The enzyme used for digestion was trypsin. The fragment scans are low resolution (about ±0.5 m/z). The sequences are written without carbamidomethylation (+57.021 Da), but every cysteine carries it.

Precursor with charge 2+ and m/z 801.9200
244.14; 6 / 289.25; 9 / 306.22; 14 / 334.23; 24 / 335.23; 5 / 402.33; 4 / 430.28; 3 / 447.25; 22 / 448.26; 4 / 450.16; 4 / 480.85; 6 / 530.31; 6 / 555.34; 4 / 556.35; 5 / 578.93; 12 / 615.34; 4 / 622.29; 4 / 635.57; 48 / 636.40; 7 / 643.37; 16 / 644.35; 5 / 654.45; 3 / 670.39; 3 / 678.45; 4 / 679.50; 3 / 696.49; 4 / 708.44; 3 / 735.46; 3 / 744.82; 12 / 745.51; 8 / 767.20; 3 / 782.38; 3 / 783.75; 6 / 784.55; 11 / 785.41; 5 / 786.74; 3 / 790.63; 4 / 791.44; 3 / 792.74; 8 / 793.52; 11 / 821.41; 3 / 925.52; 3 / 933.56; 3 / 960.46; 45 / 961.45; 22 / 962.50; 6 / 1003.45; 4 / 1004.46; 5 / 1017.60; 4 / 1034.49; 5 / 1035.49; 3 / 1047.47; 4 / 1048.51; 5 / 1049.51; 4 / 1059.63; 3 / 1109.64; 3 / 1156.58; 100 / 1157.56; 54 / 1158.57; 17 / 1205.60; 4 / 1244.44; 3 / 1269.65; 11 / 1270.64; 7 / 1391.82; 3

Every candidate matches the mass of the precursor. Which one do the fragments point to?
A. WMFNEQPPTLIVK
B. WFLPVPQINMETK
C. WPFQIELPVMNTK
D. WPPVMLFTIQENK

WFLPVPQINMETK (B). Matched b and y ions: 9 for A, 14 for B, 1 for C and 1 for D.

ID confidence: 99%
Peak annotations:
622.29 y5
735.46 y6
960.46 y8
480.85 y8²⁺
1059.63 y9
530.31 y9²⁺
1156.58 y10
578.93 y10²⁺
1269.65 y11
635.57 y11²⁺
334.23 b2
447.25 b3
643.37 b5
306.22 a2
615.34 a5
792.74 precursor-H2O²⁺
448.26 b3+i
644.35 b5+i
961.45 y8+i
1157.56 y10+i
1270.64 y11+i